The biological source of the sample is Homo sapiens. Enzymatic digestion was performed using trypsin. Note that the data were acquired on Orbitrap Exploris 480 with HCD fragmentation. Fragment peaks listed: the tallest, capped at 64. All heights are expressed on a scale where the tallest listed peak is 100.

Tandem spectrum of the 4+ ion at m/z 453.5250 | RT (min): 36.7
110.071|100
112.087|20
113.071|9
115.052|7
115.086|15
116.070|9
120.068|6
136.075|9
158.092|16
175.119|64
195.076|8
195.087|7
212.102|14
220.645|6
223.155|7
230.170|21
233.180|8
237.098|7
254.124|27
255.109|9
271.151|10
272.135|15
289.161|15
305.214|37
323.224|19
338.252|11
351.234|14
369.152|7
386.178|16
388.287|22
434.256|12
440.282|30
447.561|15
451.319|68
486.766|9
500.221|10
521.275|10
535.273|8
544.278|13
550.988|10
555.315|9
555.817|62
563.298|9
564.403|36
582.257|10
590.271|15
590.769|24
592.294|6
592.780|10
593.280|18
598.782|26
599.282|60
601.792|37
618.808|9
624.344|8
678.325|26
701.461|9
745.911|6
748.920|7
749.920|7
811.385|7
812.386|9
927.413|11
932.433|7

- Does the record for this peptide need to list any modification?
  Yes. Reportable: a TMTpro tag on the N-terminus, a TMTpro tag on K4 and a TMTpro tag on K7.

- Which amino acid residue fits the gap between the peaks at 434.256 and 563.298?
  The spacing comes out at 129.042. That corresponds to glutamate (E), residue mass 129.043.

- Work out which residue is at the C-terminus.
  It is lysine (K).

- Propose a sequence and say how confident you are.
  [TMTpro]-EEDK[TMTpro]HLK[TMTpro]
Reliability: very strong, 99%

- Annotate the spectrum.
  451.319: y1
564.403: y2
701.461: y3
351.234: y3++
434.256: b1
563.298: b2
678.325: b3
555.817: b4++
624.344: b5++
110.071: immonium H
305.214: tag ion

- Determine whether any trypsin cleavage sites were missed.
  1: after K4.

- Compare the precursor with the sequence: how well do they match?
  We calculate m/z 453.5265, so the error is -3.4 ppm.